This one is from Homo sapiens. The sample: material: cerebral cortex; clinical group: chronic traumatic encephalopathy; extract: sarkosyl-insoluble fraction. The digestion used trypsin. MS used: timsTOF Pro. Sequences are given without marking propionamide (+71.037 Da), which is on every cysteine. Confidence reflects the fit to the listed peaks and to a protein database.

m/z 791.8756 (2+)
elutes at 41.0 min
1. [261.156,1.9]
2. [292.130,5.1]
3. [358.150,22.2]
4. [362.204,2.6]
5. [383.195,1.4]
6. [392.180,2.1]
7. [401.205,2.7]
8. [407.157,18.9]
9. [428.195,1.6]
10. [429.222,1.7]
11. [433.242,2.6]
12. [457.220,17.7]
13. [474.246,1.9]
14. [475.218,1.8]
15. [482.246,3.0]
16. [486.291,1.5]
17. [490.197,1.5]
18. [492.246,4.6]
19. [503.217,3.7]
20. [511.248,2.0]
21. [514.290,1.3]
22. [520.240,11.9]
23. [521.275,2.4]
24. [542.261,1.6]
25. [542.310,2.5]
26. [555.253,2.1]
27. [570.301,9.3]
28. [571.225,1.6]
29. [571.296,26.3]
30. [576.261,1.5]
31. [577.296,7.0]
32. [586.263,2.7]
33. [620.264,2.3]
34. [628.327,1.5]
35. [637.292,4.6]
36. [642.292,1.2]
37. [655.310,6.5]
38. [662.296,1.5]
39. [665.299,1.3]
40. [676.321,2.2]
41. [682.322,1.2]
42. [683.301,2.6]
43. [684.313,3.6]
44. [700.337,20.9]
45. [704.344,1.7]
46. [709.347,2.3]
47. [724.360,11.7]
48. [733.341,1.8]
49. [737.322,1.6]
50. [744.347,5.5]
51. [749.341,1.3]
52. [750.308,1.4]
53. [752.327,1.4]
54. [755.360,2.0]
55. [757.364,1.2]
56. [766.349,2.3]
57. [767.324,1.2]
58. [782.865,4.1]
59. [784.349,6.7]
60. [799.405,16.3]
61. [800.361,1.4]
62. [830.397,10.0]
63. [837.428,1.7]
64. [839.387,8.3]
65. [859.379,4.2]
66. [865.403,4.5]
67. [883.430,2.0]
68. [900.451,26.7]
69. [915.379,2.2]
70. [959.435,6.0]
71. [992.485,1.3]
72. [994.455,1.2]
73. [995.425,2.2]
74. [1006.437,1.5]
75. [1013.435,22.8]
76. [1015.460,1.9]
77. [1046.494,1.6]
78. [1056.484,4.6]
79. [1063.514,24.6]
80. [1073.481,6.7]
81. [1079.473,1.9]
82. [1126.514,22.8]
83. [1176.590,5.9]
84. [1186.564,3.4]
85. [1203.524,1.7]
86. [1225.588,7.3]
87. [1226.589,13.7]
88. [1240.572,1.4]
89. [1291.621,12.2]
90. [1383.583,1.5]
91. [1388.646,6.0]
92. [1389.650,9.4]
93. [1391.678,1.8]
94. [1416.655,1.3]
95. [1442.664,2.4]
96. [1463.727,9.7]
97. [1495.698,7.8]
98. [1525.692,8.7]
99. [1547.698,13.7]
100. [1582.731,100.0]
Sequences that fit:
1. GHYVLCDFGSATNK | 99%
Modifications: only the fixed ones
Matched intensity: 44%
Cleavages seen: 11 of 13
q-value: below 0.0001
Observed mass: 1581.737 Da
Labelled peaks:
mz,ion
1582.731,precursor
1013.435,y9
1126.514,y10
358.150,b3
457.220,b4
724.360,y7
1389.650,y12+i
570.301,b5
1525.692,y13
839.387,y8
1225.588,y11
577.296,y6
1388.646,y12
744.347,b6
859.379,b7
782.865,precursor-H2O²⁺
433.242,y4
362.204,y3
542.310,a5
995.425,y9-H2O
555.253,y10-NH3²⁺
261.156,y2
429.222,a4
1203.524,b11-H2O
1006.437,b8
Probably mixed in: YQDLYTVEPNNAR, charge 2, m/z 791.88; its peaks: b2 292.130, b3 407.157, b4 520.240, y5 571.296, b5 683.301, y6 700.337, b6 784.349, y7 799.405, y8 900.451, y9 1063.514, y10 1176.590, y11 1291.621